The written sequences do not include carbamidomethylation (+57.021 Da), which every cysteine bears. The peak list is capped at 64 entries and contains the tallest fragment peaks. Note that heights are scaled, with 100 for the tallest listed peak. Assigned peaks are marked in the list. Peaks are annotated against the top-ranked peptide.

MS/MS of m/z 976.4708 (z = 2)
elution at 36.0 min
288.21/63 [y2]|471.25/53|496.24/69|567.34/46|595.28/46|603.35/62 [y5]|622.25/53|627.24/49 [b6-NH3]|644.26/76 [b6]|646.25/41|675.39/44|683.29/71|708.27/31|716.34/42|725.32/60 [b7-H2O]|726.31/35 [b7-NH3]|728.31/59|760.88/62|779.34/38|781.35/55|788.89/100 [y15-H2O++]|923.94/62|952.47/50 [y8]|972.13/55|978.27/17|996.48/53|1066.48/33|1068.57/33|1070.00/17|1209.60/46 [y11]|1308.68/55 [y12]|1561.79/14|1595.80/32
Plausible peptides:
- NNEANTVAVSDYATVDLR	90%
PTMs: none
Bonds covered: 5 of 17
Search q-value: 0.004
Neutral mass: 1950.927 Da
Specificity: one end was not made by the enzyme

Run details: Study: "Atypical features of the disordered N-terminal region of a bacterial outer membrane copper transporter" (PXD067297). Species of origin: Caulobacter vibrioides NA1000. Sample conditions: strain: NA1000; medium: PYE. Protein cleavage by trypsin. What were the spectra measured on? timsTOF Pro.